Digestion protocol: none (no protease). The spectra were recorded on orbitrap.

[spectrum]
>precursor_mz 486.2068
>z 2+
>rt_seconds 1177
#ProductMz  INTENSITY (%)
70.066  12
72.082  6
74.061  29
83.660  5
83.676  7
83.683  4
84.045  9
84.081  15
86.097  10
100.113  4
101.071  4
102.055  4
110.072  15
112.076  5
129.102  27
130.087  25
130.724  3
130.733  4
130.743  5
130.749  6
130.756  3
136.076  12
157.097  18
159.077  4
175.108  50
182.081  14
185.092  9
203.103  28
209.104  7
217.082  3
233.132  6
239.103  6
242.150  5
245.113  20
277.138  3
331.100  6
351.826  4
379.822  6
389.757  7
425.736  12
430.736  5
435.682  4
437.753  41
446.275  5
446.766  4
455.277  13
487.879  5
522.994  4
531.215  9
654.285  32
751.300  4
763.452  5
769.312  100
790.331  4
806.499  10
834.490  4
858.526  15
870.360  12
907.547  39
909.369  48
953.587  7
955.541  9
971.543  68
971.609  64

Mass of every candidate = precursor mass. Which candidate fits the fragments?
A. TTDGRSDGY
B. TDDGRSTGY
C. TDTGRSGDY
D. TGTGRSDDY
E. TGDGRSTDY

A fits best.

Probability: 99%
Peak assignments:
- 182.081: y1+
- 239.103: y2+
- 654.285: y6+
- 769.312: y7+
- 870.360: y8+
- 435.682: y8++
- 203.103: b2+
- 790.331: b8+
- 751.300: y7-H2O+
- 185.092: b2-H2O+
- 74.061: a1+
- 175.108: a2+
- 136.076: imm Y